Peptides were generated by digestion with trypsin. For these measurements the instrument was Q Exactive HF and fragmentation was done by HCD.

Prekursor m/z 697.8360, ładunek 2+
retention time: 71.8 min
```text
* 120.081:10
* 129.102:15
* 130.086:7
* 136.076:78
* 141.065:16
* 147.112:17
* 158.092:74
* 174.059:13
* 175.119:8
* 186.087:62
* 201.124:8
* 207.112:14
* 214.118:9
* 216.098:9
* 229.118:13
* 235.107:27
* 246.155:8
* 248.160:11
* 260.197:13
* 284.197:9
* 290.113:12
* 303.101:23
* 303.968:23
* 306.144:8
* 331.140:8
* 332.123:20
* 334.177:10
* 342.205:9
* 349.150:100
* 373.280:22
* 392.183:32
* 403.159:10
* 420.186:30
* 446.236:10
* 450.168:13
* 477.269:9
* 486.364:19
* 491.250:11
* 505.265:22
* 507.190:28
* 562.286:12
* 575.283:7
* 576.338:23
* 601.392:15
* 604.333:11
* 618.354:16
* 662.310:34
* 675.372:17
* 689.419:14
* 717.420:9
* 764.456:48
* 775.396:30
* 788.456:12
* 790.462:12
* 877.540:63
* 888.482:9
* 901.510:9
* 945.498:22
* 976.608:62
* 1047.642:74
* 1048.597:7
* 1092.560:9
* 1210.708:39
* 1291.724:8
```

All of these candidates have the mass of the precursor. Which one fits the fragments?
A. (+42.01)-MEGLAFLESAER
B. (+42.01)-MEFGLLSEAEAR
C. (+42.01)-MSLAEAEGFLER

B. b and y ions matched in the spectrum: 4 for A, 13 for B and 2 for C.

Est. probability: 0.99
Identified fragments: 158.09 y1-NH3, 662.31 y6, 775.40 y7, 507.19 b4, 303.10 b2, 945.50 y9, 174.06 b1, 450.17 b3, 120.08 Imm-F, 446.24 y4, 284.20 internal GLL, 1092.56 y10, 888.48 y8, 246.16 y2, 175.12 y1, 575.28 y5